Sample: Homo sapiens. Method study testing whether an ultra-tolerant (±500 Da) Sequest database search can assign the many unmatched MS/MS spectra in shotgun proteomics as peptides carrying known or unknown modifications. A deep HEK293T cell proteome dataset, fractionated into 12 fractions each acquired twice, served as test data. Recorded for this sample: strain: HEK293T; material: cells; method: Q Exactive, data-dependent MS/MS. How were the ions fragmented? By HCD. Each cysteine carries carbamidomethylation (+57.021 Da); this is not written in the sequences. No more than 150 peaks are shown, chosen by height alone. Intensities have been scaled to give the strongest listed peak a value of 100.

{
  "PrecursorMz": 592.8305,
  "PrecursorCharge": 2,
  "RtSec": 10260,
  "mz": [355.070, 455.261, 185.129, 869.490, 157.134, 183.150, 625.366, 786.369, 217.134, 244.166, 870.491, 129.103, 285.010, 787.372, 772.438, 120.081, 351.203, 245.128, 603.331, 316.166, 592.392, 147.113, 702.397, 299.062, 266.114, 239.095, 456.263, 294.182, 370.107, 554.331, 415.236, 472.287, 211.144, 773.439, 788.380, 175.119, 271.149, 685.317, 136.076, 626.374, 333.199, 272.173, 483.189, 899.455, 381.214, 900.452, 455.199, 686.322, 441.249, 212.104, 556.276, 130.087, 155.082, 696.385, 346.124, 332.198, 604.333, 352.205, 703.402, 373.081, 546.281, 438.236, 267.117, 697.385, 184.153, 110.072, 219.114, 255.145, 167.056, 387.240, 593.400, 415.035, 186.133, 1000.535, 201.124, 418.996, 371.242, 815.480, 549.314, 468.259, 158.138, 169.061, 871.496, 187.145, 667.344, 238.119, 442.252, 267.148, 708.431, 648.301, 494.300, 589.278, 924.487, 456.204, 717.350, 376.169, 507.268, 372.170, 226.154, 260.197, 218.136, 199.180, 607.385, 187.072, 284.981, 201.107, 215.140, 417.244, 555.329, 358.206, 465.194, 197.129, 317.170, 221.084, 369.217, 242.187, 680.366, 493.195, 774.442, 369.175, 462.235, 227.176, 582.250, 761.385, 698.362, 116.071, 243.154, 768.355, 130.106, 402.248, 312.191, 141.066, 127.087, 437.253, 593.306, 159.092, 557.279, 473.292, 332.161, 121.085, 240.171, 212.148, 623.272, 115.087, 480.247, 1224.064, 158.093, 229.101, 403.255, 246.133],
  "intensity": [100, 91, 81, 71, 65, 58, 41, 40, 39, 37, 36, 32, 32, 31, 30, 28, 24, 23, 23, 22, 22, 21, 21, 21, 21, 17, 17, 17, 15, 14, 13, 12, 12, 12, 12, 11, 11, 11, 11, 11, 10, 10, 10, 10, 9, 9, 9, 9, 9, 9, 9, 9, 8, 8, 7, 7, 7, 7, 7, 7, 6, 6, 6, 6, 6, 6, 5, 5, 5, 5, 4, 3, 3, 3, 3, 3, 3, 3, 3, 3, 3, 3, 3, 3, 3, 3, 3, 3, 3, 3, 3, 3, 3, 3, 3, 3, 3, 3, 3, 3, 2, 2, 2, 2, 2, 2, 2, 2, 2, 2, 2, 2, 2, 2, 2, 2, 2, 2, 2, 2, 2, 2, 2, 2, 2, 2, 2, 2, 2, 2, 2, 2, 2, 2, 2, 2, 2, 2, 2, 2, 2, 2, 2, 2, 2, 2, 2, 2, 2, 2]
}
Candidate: ALMPFAVPNPK
Posterior probability: 0.99
Modifications: none | Elemental formula: C56H89N13O13S | Monoisotopic mass: 1183.6424 Da | Matched intensity: 41% | Bonds covered: 9 of 10 | Residues whose order the peaks leave open: A1-L2
Peak annotations:
m/z 455.261: y4
m/z 185.129: b2
m/z 869.490: y8
m/z 157.134: a2
m/z 625.366: y6
m/z 244.166: y2
m/z 870.491: y8 M+1
m/z 129.103: y1-H2O
m/z 772.438: y7
m/z 120.081: imm(F)
m/z 316.166: b3
m/z 147.113: y1
m/z 456.263: y4 M+1
m/z 554.331: y5
m/z 415.236: PFAV internal
m/z 773.439: y7 M+1
m/z 626.374: y6 M+1
m/z 130.087: y1-NH3
m/z 438.236: y4-NH3
m/z 186.133: b2 M+1
m/z 1000.535: y9
m/z 158.138: a2 M+1
m/z 871.496: y8 M+2
m/z 376.169: MPF internal
m/z 226.154: y2-H2O
m/z 358.206: y3
m/z 317.170: b3 M+1
m/z 774.442: y7 M+2
m/z 130.106: y1-H2O M+1
m/z 437.253: y4-H2O
m/z 121.085: imm(F) M+1